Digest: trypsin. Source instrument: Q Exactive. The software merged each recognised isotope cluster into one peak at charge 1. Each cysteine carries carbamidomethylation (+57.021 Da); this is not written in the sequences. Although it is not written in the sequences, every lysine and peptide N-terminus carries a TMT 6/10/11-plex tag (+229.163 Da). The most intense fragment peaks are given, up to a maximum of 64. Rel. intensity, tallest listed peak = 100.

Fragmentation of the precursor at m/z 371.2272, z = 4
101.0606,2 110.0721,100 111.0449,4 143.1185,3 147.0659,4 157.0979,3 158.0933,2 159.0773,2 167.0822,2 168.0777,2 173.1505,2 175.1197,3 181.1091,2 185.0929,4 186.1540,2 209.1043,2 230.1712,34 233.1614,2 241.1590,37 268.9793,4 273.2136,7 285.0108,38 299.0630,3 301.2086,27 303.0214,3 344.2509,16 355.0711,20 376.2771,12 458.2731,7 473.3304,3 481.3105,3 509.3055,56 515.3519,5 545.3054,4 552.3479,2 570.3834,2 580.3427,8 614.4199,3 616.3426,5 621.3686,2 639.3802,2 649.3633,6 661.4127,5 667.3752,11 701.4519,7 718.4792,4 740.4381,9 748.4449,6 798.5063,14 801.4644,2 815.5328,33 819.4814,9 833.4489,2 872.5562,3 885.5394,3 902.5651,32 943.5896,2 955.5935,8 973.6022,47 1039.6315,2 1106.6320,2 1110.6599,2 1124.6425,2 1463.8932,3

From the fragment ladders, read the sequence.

Precursor neutral mass is 1480.880 Da (m/z 371.2272, charge state 4+).

Take water plus a proton (19.018) as the start and read the y series from the C-terminus:
y1 376.2771: +357.2593 = K(+229.16)
y? 718.4792: +342.2021 = an unresolved gap
y? 815.5328: +97.0536 = P
y? 902.5651: +87.0323 = S
y? 973.6022: +71.0371 = A
y? 1110.6599: +137.0577 = H
Subtracting the last y ion from MH+: 371.23 = tentatively A + A, after taking off the terminal +229.16

b series, N-terminal end first, starting from the mass of a proton (1.007):
b1 301.2086: +300.2013 = A with the terminal +229.16
b3 509.3055: +208.0969 = maybe A + H; order not shown
b4 580.3427: +71.0372 = A
b5 667.3752: +87.0325 = S
b? 1106.6320: +439.2568 = an unresolved gap
What is left from the last b ion to MH+ less water: 357.24 = K(+229.16)

Given the precursor mass, the b ion at 301.2086 and the y ion at 1110.6599 break bonds that are 71.03 apart: A

These steps get as far as AAHASP[342.2021]K, leaving the gaps open.

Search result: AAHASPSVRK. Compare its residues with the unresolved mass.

SVR weighs 342.202, for the gap of 342.2021.
Peptide mass: 1480.888 Da (calculated).

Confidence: strong, 90%
Ion assignments: 376.2771 -> y1 +K, 718.4792 -> y4 +SVR, 815.5328 -> y5 +P, 902.5651 -> y6 +S, 973.6022 -> y7 +A, 1110.6599 -> y8 +H, 301.2086 -> b1 +A, 509.3055 -> b3 +AH, 580.3427 -> b4 +A, 667.3752 -> b5 +S, 1106.6320 -> b9, 515.3519 -> y2-NH3, 614.4199 -> y3-NH3, 701.4519 -> y4-NH3, 798.5063 -> y5-NH3, 885.5394 -> y6-NH3, 955.5935 -> y7-H2O, 649.3633 -> b5-H2O, 833.4489 -> b7-H2O, 545.3054 -> b9-NH3++, 273.2136 -> a1, 344.2509 -> a2, 481.3105 -> a3, 552.3479 -> a4, 639.3802 -> a5, 157.0979 -> int SP-CO, 159.0773 -> int AS, 167.0822 -> int SP-H2O, 181.1091 -> int AH-CO, 185.0929 -> int SP, 209.1043 -> int AH, 110.0721 -> immonium H, 230.1712 -> whole tag